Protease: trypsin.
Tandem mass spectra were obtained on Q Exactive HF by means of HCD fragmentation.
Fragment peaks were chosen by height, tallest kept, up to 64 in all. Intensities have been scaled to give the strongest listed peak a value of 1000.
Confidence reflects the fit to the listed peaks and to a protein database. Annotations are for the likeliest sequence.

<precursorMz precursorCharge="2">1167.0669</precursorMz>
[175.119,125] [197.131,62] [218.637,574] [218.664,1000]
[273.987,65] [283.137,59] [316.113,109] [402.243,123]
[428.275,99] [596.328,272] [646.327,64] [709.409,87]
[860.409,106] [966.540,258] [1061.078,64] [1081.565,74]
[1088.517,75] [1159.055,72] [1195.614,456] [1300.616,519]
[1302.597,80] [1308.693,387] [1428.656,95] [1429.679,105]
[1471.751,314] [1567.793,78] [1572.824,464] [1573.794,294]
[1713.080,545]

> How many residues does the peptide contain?
Length: 20 residues.

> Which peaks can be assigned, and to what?
175.119: y1; 402.243: y3; 596.328: y4; 709.409: y5; 966.540: y8; 1081.565: y9; 1195.614: y10; 1308.693: y11; 1471.751: y12; 1572.824: y13; 316.113: b3

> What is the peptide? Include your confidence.
AEDMSNLTYLNDASVLH(+57.02)NLR (90%)

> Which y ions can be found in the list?
y1, y3, y4, y5, y8, y9, y10, y11, y12 and y13.

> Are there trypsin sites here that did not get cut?
Missed sites: 0.

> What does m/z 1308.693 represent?
The signal at m/z 1308.693 corresponds to y11, namely the last 11 residues (LNDASVLHNLR), charge 1+.

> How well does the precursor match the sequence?
m/z (calc) = 1167.0632; error = +3.2 ppm.